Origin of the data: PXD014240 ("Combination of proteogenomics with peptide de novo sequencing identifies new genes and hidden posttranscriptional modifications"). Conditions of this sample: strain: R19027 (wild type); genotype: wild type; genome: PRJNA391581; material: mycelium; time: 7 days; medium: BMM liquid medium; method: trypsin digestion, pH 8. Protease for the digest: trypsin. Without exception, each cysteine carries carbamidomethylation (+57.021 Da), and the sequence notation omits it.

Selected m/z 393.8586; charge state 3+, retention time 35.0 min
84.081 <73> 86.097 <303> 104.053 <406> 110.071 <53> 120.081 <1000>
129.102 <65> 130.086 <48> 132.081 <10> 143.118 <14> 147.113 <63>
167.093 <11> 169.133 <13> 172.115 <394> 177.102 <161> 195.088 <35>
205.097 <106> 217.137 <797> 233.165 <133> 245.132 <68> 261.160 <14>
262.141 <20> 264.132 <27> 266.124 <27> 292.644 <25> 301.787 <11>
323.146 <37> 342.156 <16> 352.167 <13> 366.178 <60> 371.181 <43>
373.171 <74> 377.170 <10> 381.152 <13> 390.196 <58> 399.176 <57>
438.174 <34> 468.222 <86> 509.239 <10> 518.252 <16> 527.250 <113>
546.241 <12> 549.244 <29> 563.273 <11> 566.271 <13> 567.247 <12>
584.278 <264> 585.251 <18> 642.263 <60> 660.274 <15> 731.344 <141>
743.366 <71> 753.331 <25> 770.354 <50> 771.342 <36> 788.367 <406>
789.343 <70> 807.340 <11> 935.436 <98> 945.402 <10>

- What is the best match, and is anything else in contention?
  1. MIFGFGHQDK | secure, 99%

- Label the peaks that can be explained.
  * 147.113 = y1
* 262.141 = y2
* 390.196 = y3
* 527.250 = y4
* 264.132 = y4^2+
* 584.278 = y5
* 292.644 = y5^2+
* 731.344 = y6
* 366.178 = y6^2+
* 788.367 = y7
* 935.436 = y8
* 468.222 = y8^2+
* 245.132 = b2
* 129.102 = y1-H2O
* 130.086 = y1-NH3
* 373.171 = y3-NH3
* 566.271 = y5-H2O
* 567.247 = y5-NH3
* 770.354 = y7-H2O
* 771.342 = y7-NH3
* 217.137 = a2
* 167.093 = int(GH-CO)
* 177.102 = int(FG-CO)
* 195.088 = int(GH)
* 205.097 = int(FG)
* 233.165 = int(IF-CO)
* 261.160 = int(IF)
* 266.124 = int(HQ)
* 323.146 = int(GHQ)
* 342.156 = int(FGH)
* 352.167 = int(FGF)
* 381.152 = int(HQD)
* 399.176 = int(GFGH)
* 438.174 = int(GHQD)
* 84.081 = immonium K-NH3
* 86.097 = immonium L/I
* 104.053 = immonium M
* 110.071 = immonium H
* 120.081 = immonium F

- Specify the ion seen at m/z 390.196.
  The annotation at m/z 390.196 is y3, which stands for the last 3 residues (QDK), charge 1+.

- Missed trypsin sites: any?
  Count: 0.

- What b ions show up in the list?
  b2.

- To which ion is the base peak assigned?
  The peak at m/z 120.081 comes from immonium F, that is, the immonium ion of phenylalanine.